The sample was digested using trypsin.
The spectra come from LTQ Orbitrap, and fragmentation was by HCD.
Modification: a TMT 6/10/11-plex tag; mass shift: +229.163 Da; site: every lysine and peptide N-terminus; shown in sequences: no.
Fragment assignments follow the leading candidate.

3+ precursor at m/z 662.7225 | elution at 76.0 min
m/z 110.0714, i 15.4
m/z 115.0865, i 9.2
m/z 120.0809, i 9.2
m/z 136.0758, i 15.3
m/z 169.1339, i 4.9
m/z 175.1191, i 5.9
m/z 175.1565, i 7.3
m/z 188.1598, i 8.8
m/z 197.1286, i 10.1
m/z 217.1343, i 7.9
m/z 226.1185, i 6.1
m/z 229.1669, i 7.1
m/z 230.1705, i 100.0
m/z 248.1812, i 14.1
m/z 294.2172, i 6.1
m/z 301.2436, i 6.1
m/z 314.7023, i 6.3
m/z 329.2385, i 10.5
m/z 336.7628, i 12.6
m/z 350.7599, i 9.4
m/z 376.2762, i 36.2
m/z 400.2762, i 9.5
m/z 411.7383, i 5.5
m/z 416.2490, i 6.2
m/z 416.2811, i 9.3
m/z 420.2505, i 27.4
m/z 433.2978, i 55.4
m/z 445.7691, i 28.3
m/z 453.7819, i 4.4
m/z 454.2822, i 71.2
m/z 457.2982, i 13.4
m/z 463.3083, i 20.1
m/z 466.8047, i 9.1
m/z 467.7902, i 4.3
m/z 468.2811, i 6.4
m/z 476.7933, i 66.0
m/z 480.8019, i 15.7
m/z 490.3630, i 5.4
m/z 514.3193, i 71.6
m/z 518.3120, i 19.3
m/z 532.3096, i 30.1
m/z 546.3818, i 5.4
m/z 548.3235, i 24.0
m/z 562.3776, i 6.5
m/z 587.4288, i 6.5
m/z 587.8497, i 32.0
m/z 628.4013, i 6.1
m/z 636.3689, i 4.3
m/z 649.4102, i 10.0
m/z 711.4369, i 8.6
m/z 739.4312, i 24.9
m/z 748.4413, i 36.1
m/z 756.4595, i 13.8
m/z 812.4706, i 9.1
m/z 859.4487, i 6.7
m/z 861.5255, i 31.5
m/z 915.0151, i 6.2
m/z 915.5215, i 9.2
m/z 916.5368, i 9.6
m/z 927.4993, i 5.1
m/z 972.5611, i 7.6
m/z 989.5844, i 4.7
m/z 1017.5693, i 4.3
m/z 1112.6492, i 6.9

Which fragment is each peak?
136.0758 is imm Y; 230.1705 is intact tag; 294.2172 is b1++; 350.7599 is b2++; 376.2762 is y1; 416.2811 is b3++; 463.3083 is y2; 480.8019 is b4++; 562.3776 is y3; 587.4288 is b1; 587.8497 is b6++; 649.4102 is y4; 812.4706 is y5; 927.4993 is y6

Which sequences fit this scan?
KIMEVDYSVSK 99%